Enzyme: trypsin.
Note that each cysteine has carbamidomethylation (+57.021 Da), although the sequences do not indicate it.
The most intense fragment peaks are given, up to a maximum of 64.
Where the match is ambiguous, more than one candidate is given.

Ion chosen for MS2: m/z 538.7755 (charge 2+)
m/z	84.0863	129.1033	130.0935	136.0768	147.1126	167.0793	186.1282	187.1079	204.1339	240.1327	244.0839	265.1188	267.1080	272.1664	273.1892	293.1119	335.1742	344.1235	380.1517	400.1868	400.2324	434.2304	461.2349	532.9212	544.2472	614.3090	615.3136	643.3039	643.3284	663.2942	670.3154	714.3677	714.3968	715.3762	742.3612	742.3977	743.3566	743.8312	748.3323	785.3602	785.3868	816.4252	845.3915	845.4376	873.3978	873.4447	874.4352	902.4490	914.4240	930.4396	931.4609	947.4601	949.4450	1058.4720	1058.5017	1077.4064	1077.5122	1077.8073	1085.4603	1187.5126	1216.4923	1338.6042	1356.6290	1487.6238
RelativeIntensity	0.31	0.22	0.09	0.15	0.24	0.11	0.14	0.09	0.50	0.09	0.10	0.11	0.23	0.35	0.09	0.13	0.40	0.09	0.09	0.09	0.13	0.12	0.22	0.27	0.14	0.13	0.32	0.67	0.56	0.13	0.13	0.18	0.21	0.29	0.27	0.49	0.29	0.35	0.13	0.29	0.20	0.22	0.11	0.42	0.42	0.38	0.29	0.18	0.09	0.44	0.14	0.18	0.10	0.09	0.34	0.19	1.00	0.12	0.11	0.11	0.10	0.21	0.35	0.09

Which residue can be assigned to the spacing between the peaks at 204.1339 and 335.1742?
Peak-to-peak difference 131.0403; matches methionine (M), residue mass 131.0405.

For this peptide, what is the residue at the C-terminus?
K = lysine.

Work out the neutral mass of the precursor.
1075.536 Da; that is (m/z − 1.00728) times 2.

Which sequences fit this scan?
VGSRNEVMGK
Confidence: high
Lower-ranked matches: -

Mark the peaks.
{"643.3039": "b6", "204.1339": "y2", "742.3977": "b7", "930.4396": "b9", "335.1742": "y3", "147.1126": "y1", "129.1033": "a2", "902.4490": "y8-H2O", "400.2324": "b4", "187.1079": "y2-NH3"}